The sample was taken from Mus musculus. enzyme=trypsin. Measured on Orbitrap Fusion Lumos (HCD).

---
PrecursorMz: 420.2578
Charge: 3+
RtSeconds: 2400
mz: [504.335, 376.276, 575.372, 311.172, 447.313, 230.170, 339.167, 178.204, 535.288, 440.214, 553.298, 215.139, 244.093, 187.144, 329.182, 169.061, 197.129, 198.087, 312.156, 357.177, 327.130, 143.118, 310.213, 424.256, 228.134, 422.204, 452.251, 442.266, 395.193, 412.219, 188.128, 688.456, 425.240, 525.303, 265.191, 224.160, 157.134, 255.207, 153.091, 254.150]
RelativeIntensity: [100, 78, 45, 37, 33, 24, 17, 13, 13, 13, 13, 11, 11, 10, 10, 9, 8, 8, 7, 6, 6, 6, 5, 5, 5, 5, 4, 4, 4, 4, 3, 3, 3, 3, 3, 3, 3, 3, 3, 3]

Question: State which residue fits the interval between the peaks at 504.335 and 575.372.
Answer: Gap: 71.037 | Match: alanine (A) | Residue mass: 71.037

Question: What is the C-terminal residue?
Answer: K, lysine.

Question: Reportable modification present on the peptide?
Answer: Yes. Mods: a TMT 6/10/11-plex tag on K11.

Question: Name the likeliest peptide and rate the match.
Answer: EGGLLTLAGAK(tmt) 0.99

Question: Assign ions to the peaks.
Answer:
- b2-H2O, 169.061
- internal LT-CO, 187.144
- internal LT-H2O, 197.129
- internal LT, 215.139
- y2 2+, 224.160
- internal GGL, 228.134
- intact tag, 230.170
- b3, 244.093
- a4, 329.182
- b4-H2O, 339.167
- b4, 357.177
- y1, 376.276
- y2, 447.313
- b5-H2O, 452.251
- y3, 504.335
- b6-H2O, 553.298
- y4, 575.372
- y5, 688.456

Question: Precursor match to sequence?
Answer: That is an error of +1.6 ppm, since the calculated m/z is 420.2571.

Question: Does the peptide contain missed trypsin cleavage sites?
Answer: No site was missed.

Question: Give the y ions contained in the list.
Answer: y1, y2, y3, y4 and y5.